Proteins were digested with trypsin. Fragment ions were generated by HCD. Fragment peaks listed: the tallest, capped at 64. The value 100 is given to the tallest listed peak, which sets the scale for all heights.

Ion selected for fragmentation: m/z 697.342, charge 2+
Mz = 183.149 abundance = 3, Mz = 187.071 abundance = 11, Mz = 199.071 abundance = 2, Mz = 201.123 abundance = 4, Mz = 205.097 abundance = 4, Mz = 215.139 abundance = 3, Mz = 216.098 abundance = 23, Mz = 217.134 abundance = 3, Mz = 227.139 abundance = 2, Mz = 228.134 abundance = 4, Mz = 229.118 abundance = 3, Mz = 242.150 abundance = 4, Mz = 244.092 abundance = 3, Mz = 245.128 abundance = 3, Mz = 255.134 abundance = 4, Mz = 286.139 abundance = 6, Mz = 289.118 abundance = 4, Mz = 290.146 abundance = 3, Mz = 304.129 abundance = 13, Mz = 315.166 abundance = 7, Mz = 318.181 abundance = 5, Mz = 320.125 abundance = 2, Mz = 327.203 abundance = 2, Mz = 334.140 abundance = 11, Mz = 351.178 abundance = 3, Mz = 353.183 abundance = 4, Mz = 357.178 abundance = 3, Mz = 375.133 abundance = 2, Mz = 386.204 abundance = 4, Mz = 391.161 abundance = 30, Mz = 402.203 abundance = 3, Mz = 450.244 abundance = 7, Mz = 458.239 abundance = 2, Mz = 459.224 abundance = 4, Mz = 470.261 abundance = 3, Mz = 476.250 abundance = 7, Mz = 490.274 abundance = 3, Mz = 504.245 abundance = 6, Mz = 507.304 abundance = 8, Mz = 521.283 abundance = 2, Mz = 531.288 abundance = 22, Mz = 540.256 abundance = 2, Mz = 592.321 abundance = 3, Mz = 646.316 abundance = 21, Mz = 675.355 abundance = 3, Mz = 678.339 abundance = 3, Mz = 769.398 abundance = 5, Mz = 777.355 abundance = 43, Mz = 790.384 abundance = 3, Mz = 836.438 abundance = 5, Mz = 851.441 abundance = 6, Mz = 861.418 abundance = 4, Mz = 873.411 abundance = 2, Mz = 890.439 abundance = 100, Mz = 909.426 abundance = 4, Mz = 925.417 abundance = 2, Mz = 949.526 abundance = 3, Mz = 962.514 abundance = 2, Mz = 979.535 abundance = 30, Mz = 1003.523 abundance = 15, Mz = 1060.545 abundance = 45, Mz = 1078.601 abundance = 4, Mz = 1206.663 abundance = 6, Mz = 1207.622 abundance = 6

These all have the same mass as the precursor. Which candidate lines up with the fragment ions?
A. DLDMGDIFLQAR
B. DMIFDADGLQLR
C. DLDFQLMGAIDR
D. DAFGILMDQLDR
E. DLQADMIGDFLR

D - DAFGILMDQLDR.

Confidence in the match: secure
Peaks accounted for: 187.071 = b2 | 201.123 = internal-LD-CO | 205.097 = internal-FG | 229.118 = internal-LD | 242.150 = internal-QL | 244.092 = internal-DQ | 290.146 = y2 | 318.181 = internal-FGI | 334.140 = b3 | 357.178 = internal-DQL | 375.133 = internal-MDQ | 386.204 = y3-NH3 | 391.161 = b4 | 476.250 = a5 | 504.245 = b5 | 531.288 = y4 | 646.316 = y5 | 777.355 = y6 | 873.411 = y7-NH3 | 890.439 = y7 | 1003.523 = y8 | 1060.545 = y9 | 1207.622 = y10
Likely interfering peptide: TNVAVGVELQVPIFDGFRK/3 at m/z 697.05, with 216.098 = b2 | 315.166 = b3 | 507.304 = y4 | 769.398 = y6 | 979.535 = y8 | 1078.601 = y9 | 1206.663 = y10